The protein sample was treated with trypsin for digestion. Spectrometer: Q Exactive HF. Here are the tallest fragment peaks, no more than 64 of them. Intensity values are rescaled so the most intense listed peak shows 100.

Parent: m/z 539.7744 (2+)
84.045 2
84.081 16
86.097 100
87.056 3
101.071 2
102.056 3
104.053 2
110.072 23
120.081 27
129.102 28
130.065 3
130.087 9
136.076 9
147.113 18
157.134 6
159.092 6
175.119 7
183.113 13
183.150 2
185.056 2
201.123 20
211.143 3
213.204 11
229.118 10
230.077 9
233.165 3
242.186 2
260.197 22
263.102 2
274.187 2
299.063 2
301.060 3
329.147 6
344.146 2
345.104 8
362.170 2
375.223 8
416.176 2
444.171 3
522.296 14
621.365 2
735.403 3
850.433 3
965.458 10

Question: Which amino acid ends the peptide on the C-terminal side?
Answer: Lysine, written K.

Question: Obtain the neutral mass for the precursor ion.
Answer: 1077.534 Da [(m/z − 1.00728) × 2].

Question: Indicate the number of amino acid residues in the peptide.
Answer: 9 amino acid residues.

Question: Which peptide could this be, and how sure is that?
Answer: {"LDDNVFDIK": "99%"}

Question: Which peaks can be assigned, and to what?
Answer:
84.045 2 none
84.081 16 imm(K-NH3)
86.097 100 imm(L/I)
87.056 3 imm(N)
101.071 2 none
102.056 3 none
104.053 2 none
110.072 23 none
120.081 27 imm(F)
129.102 28 y1-H2O
130.065 3 none
130.087 9 y1-NH3
136.076 9 none
147.113 18 y1
157.134 6 none
159.092 6 none
175.119 7 none
183.113 13 none
183.150 2 none
185.056 2 none
201.123 20 a2
211.143 3 none
213.204 11 none
229.118 10 b2
230.077 9 int DN
233.165 3 none
242.186 2 y2-H2O
260.197 22 y2
263.102 2 int FD
274.187 2 none
299.063 2 none
301.060 3 none
329.147 6 int DNV
344.146 2 b3
345.104 8 int DDN
362.170 2 int VFD
375.223 8 y3
416.176 2 none
444.171 3 int DDNV
522.296 14 y4
621.365 2 y5
735.403 3 y6
850.433 3 y7
965.458 10 y8

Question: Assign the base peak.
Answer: m/z 86.097 is due to imm(L/I), that is, the immonium ion of leucine or isoleucine.